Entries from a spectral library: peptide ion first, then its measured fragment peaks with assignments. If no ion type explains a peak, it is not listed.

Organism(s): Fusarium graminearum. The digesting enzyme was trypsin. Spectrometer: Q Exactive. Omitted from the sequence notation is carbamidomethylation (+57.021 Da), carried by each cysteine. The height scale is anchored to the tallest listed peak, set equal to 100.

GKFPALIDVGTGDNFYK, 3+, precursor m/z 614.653
mass = 129.103 intensity = 50 ion = y1-H2O
mass = 130.086 intensity = 9 ion = y1-NH3
mass = 136.076 intensity = 37 ion = Y immonium
mass = 147.113 intensity = 21 ion = y1
mass = 169.098 intensity = 22 ion = b2-NH3
mass = 186.124 intensity = 27 ion = b2
mass = 201.124 intensity = 8 ion = internal ID-CO
mass = 216.098 intensity = 15 ion = internal GTG
mass = 229.119 intensity = 14 ion = internal ID
mass = 245.130 intensity = 7 ion = internal FP
mass = 282.182 intensity = 31 ion = internal PAL
mass = 310.178 intensity = 24 ion = y2
mass = 315.184 intensity = 16 ion = b3-H2O
mass = 316.165 intensity = 14 ion = b3-NH3
mass = 333.193 intensity = 20 ion = b3
mass = 421.745 intensity = 7 ion = b8++
mass = 429.254 intensity = 14 ion = internal FPAL
mass = 434.169 intensity = 6 ion = internal GDNF
mass = 442.203 intensity = 23 ion = y8-H2O++
mass = 457.247 intensity = 13 ion = y3
mass = 491.737 intensity = 6 ion = y9-H2O++
mass = 501.285 intensity = 21 ion = b5
mass = 510.294 intensity = 36 ion = internal PALID
mass = 571.290 intensity = 23 ion = y4
mass = 596.353 intensity = 14 ion = b6-H2O
mass = 686.313 intensity = 9 ion = y5
mass = 709.446 intensity = 7 ion = b7-H2O
mass = 727.451 intensity = 8 ion = b7
mass = 743.339 intensity = 53 ion = y6
mass = 826.372 intensity = 6 ion = y7-H2O
mass = 842.480 intensity = 56 ion = b8
mass = 844.385 intensity = 27 ion = y7
mass = 883.400 intensity = 36 ion = y8-H2O
mass = 901.408 intensity = 100 ion = y8
mass = 982.474 intensity = 11 ion = y9-H2O
mass = 1000.485 intensity = 18 ion = y9
mass = 1097.493 intensity = 17 ion = y10-H2O
mass = 1115.506 intensity = 13 ion = y10
P(correct): 0.99

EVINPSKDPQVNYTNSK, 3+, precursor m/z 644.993
mass = 136.076 intensity = 10 ion = Y immonium
mass = 147.113 intensity = 11 ion = y1
mass = 201.124 intensity = 100 ion = a2
mass = 211.108 intensity = 19 ion = b2-H2O
mass = 212.103 intensity = 8 ion = internal NP
mass = 216.135 intensity = 14 ion = y2-H2O
mass = 226.119 intensity = 18 ion = internal PQ
mass = 228.135 intensity = 28 ion = internal IN
mass = 229.119 intensity = 58 ion = b2
mass = 234.145 intensity = 15 ion = y2
mass = 313.188 intensity = 16 ion = internal PSK
mass = 324.193 intensity = 12 ion = b3-H2O
mass = 331.161 intensity = 15 ion = y3-NH3
mass = 342.205 intensity = 8 ion = b3
mass = 348.191 intensity = 15 ion = y3
mass = 428.215 intensity = 44 ion = internal PSKD
mass = 449.237 intensity = 25 ion = y4
mass = 525.765 intensity = 13 ion = y9++
mass = 612.300 intensity = 24 ion = y5
mass = 647.327 intensity = 9 ion = y11++
mass = 647.829 intensity = 12 ion = y11++ 13C
mass = 653.329 intensity = 12 ion = internal PSKDPQ
mass = 690.845 intensity = 12 ion = y12++
mass = 691.341 intensity = 12 ion = y12++ 13C
mass = 709.317 intensity = 10 ion = y6-NH3
mass = 726.344 intensity = 48 ion = y6
mass = 730.856 intensity = 11 ion = y13-NH3++
mass = 739.370 intensity = 48 ion = y13++
mass = 739.871 intensity = 59 ion = y13++ 13C
mass = 796.388 intensity = 14 ion = y14++
mass = 796.893 intensity = 15 ion = y14++ 13C
mass = 825.412 intensity = 31 ion = y7
mass = 1033.495 intensity = 13 ion = y9-NH3
mass = 1050.525 intensity = 77 ion = y9
mass = 1165.557 intensity = 23 ion = y10
P(correct): 0.99